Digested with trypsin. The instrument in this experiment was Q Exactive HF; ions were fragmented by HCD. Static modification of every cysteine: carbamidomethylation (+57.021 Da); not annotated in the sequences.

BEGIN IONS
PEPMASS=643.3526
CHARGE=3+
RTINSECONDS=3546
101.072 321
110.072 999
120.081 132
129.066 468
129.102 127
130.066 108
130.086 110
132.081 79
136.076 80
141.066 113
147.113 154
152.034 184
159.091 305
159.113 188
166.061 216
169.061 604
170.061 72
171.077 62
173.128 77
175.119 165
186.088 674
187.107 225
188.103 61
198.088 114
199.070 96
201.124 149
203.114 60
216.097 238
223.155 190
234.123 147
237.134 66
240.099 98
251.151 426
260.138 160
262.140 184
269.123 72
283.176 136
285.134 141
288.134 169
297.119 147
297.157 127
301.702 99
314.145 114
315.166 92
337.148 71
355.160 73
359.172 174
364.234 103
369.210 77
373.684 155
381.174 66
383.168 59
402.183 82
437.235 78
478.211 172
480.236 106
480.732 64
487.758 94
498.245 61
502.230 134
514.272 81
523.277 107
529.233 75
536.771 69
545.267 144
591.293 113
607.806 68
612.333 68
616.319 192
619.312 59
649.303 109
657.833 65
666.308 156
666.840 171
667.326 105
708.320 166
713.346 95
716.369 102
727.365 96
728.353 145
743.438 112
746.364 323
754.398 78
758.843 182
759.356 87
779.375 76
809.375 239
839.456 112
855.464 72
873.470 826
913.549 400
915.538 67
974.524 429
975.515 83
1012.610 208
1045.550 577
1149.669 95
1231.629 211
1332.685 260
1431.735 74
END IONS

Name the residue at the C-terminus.
Arginine (R).

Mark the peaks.
175.12 y1 | 743.44 y6 | 913.55 y8 | 1012.61 y9 | 1149.67 y10 | 839.46 y14^2+ | 251.15 b2 | 364.23 b3 | 779.38 b6 | 536.77 b9^2+ | 223.16 a2 | 101.07 imm(Q) | 110.07 imm(H) | 136.08 imm(Y)

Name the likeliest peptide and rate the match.
1. IHLYDHHVGLVVEQLR (99%)

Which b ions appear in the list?
b2, b3, b6 and b9.

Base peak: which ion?
Identity of m/z 110.072: imm(H) - the immonium ion of histidine.